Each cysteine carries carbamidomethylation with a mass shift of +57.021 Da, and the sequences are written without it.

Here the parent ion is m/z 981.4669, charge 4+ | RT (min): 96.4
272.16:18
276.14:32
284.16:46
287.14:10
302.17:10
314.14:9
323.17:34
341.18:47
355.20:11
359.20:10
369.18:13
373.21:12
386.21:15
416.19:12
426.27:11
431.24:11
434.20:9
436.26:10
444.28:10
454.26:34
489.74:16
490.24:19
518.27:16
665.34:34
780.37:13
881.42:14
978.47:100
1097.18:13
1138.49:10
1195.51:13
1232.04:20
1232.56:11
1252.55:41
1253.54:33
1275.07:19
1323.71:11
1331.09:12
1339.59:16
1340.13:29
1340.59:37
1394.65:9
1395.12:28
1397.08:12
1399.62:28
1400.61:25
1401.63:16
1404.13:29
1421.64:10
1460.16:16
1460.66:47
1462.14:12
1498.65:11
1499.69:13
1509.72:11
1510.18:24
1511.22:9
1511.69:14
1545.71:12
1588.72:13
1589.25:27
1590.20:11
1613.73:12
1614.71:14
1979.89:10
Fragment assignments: 272.16 = b3, 276.14 = internal FQ, 284.16 = internal TSL-H2O, 287.14 = internal QSA, 302.17 = internal TSL, 314.14 = internal PTD, 341.18 = b4-H2O, 359.20 = b4, 431.24 = y3, 434.20 = internal FQSA, 454.26 = b5-H2O, 489.74 = y8^2, 490.24 = y8^2 isotope, 518.27 = y4, 665.34 = y5, 780.37 = y6, 881.42 = y7, 978.47 = y8, 1138.49 = y9, 1195.51 = y10, 1252.55 = y11, 1275.07 = y23^2, 1331.09 = y24-NH3^2, 1339.59 = y24^2, 1395.12 = y25-NH3^2, 1399.62 = y12, 1460.16 = y26^2, 1460.66 = y26^2 isotope, 1498.65 = y13, 1509.72 = y27^2, 1588.72 = y29^2, 1613.73 = y14
Suggested sequence: AVTSLFQSAVIQESGSTTHHEVDVFGGCPTDFSFHK (prob. 99%)
Monoisotopic mass: 3921.8268 Da
Backbone bonds with an ion: 19 of 35
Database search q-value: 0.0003

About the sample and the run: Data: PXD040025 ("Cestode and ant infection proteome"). The specimen is from Temnothorax nylanderi. Digestion of the proteins employed trypsin. The mass spectrometer used was Q Exactive HF, with HCD as the fragmentation method.